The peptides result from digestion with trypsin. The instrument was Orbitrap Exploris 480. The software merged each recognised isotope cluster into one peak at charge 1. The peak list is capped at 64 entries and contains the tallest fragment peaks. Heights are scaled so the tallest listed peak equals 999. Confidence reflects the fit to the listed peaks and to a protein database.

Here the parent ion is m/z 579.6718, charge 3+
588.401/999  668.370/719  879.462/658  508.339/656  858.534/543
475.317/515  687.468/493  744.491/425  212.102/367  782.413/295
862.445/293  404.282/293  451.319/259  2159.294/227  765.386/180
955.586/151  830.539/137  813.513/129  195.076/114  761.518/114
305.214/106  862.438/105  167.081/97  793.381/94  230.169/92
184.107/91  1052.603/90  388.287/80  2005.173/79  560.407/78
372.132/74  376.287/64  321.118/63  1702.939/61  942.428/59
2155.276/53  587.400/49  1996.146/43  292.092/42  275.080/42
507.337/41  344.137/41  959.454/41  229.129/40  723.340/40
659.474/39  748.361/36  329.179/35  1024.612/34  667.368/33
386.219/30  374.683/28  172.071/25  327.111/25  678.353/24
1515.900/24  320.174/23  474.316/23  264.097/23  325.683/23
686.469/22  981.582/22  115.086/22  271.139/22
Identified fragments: 588.401 -> b3+; 668.370 -> y3+; 879.462 -> y5+; 508.339 -> y2+; 858.534 -> b6+; 475.317 -> b2+; 687.468 -> b4+; 744.491 -> b5+; 212.102 -> NP internal; 782.413 -> y4+; 404.282 -> b1+; 451.319 -> y1+; 765.386 -> y4-NH3+; 955.586 -> b7+; 830.539 -> a6+; 305.214 -> cleaved tag; 862.438 -> y5-NH3+; 184.107 -> NP-CO internal; 1052.603 -> b8-NH3+; 560.407 -> a3+; 372.132 -> PNC(cam) internal; 376.287 -> a1+; 275.080 -> NC(cam) internal; 659.474 -> a4+; 667.368 -> y10++; 172.071 -> GN internal; 271.139 -> VGN internal
Sequences that fit: {"(tmtpro)-VALVGNPNC(cam)GK(tmtpro)": 0.99}
Share of listed intensity explained: 77% | Bond coverage: 10 of 10 | Observed mass: 1735.994 Da